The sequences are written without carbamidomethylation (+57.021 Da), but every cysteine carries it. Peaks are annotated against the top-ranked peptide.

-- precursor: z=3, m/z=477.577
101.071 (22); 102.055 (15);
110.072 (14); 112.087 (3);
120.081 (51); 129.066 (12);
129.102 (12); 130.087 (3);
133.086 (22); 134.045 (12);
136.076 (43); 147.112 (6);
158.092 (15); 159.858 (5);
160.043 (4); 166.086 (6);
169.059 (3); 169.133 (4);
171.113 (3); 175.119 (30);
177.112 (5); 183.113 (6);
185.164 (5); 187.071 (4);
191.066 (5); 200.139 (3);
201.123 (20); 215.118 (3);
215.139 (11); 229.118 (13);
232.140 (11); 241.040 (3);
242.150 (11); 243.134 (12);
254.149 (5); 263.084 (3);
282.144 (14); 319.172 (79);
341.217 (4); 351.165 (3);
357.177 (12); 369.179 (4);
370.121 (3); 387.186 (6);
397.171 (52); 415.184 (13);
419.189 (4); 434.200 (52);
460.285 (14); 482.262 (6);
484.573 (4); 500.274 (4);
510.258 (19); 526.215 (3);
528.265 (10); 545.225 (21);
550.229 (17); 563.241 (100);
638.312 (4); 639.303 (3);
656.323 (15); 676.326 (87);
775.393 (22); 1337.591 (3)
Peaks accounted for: 175.119 [y1+ +R]; 232.140 [y2+ +G]; 319.172 [y3+ +S]; 434.200 [y4+ +D]; 563.241 [y5+ +E]; 676.326 [y6+ +L]; 775.393 [y7+ +V]; 187.071 [b2+ +EG]; 415.184 [b4+ +LD]; 528.265 [b5+ +L]; 656.323 [b6+ +Q]; 158.092 [y1-NH3+]; 545.225 [y5-H2O+]; 169.059 [b2-H2O+]; 282.144 [b3-H2O+]; 397.171 [b4-H2O+]; 510.258 [b5-H2O+]; 638.312 [b6-H2O+]; 639.303 [b6-NH3+]; 102.055 [a1+]; 387.186 [a4+]; 500.274 [a5+]; 171.113 [internal GL]; 201.123 [internal LD-CO]; 215.139 [internal LE-CO]; 229.118 [internal LD]; 242.150 [internal LQ]; 243.134 [internal LE]; 341.217 [internal LQV]; 357.177 [internal DLQ]; 101.071 [imm Q]; 112.087 [imm R-NH3]
Candidates, best first:
* EGLDLQVLEDSGR (firm)
Modified residues: none; Elemental formula: C59H99N17O24; Explained intensity: 70%; Backbone bonds with an ion: 10 of 12; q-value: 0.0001; Taxon: Homo sapiens; Precursor neutral mass: 1429.709 Da

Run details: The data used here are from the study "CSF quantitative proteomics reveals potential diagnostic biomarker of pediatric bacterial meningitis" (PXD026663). The sample was taken from Homo sapiens. Digestion was done with trypsin. Recorded on Q Exactive. The peak lists were processed by MaxQuant, which moves fragments of known charge to their 1+ m/z.